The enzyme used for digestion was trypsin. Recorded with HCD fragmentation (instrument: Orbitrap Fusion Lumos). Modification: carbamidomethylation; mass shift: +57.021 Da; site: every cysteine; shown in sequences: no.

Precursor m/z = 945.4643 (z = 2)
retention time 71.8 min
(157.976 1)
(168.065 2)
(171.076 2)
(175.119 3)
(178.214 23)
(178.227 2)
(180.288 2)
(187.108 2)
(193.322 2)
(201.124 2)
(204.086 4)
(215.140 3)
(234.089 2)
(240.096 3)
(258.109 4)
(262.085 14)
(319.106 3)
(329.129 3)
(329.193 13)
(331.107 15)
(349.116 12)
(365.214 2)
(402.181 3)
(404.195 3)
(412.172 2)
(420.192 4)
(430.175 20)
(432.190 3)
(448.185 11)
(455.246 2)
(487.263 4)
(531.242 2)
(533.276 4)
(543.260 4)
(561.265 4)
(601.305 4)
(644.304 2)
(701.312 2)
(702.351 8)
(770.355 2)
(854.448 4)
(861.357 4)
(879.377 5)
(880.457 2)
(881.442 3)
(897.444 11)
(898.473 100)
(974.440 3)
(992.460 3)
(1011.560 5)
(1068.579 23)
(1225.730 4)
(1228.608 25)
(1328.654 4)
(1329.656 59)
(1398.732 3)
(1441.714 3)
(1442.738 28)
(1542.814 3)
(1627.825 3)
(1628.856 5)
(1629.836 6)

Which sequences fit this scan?
TCSVITCGIPVTNGTPGR 99%

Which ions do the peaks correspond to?
175.12 y1
329.19 y3
487.26 y5
601.31 y6
702.35 y7
898.47 y9
1011.56 y10
1068.58 y11
1228.61 y12
1329.66 y13
1442.74 y14
1628.86 y16
262.09 b2
349.12 b3
448.19 b4
561.27 b5
879.38 b8
992.46 b9
880.46 y9-H2O
881.44 y9-NH3
331.11 b3-H2O
430.18 b4-H2O
543.26 b5-H2O
644.30 b6-H2O
861.36 b8-H2O
974.44 b9-H2O
234.09 a2
420.19 a4
533.28 a5
187.11 int(SV)
201.12 int(VT)
215.14 int(IT)
319.11 int(TCG)
432.19 int(ITCG)

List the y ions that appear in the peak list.
y1, y3, y5, y6, y7, y9, y10, y11, y12, y13, y14 and y16.

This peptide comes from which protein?
Mannose-binding protein C (MBL1, A0A5F7ZTL1), residues 31 to 48; number of other genes with the same peptide: 2.

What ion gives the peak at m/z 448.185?
Identity of m/z 448.185: b4 - the first 4 residues (TCSV), charge 1+.

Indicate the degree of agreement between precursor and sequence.
Calculated m/z 945.4640 implies an error of +0.3 ppm.